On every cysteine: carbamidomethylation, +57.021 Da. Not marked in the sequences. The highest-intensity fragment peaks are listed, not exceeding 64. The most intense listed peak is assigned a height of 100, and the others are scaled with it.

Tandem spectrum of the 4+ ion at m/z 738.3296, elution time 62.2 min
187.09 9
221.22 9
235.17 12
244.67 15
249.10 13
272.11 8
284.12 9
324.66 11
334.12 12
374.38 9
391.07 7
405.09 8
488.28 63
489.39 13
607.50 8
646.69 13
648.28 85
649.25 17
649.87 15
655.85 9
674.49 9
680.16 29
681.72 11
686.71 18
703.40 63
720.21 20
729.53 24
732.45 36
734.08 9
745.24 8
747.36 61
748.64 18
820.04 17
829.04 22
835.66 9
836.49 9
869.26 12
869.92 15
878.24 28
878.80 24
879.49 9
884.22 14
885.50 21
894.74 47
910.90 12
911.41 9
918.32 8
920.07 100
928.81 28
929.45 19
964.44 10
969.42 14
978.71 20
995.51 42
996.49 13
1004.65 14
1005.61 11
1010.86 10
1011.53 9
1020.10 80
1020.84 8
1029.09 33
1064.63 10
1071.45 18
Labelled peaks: y3 +SER 391.07 | y4 +P 488.28 | y4^2 244.67 | y5 +C 648.28 | y5^2 324.66 | y6 +V 747.36 | y6^2 374.38 | y8 +TF 995.51 | b15^2 829.04 | b18^2 +VTV 978.71 | b19^2 +T 1029.09 | b15-18^2 820.04 | b17-18^2 920.07 | b18-18^2 969.42 | b19-18^2 1020.10 | parent-18^4 734.08 | y4 13C 489.39 | y5 13C 649.25 | y8 13C 996.49
Proposed sequence: EEGEKPDFCN[Deamidated]GHSPAVTVTFVCPSER - 55%; or none of these - 45%

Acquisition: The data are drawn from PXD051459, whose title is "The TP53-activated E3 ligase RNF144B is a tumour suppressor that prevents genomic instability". The sample material stems from Mus musculus. enzyme=trypsin. Which instrument and fragmentation? Orbitrap Eclipse and HCD. MS2 resolution: low (0.5 m/z tolerance).